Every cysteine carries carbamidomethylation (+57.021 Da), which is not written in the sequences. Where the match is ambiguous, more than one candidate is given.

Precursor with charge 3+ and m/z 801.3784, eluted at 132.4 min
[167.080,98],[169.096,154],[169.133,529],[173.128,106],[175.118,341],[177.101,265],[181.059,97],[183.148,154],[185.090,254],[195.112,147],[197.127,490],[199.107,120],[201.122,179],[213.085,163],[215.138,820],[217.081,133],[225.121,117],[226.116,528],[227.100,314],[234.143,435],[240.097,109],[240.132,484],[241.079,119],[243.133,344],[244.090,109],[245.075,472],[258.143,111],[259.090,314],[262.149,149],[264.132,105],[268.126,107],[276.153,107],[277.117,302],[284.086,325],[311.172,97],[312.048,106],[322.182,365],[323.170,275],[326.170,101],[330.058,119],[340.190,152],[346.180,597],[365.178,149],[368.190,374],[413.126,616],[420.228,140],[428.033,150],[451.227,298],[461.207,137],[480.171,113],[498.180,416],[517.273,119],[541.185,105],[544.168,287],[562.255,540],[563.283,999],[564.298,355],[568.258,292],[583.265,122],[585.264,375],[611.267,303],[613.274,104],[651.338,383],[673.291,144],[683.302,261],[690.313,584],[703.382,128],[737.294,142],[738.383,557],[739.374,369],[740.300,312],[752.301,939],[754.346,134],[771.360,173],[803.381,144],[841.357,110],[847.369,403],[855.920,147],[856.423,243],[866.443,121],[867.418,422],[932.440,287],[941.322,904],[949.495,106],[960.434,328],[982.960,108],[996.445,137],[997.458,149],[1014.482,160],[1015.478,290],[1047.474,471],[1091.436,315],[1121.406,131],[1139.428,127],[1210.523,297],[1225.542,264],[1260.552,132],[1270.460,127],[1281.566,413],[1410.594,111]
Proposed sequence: ELPVPAAQWEAYDELQTDGNR (confidence 0.99)
Mods: none; Theoretical neutral mass: 2401.1186 Da; Intensity explained: 23%; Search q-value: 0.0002; Residues whose order the peaks leave open: E1-L2, V4-W9, E14-L15, G19-N20
Annotation: 175.12: y1, 215.14: a2, 225.12: b2-H2O, 240.13: int(PAA), 243.13: b2, 340.19: b3, 346.18: y3, 368.19: int(PAAQ), 461.21: y4, 562.26: y5, 673.29: y6-NH3, 690.31: y6, 932.44: y8, 1047.47: y9, 1210.52: y10, 1281.57: y11, 1410.59: y12

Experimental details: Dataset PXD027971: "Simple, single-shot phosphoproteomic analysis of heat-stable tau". Organisms in this study: Macaca mulatta and Rattus norvegicus. Experimental condition: material: dorsolateral prefrontal cortex; time: 7 years of age; age group: young; extract: heat-stable fraction, TiO2 phosphopeptide enrichment. Proteins were proteolysed with trypsin. Measured on Q Exactive.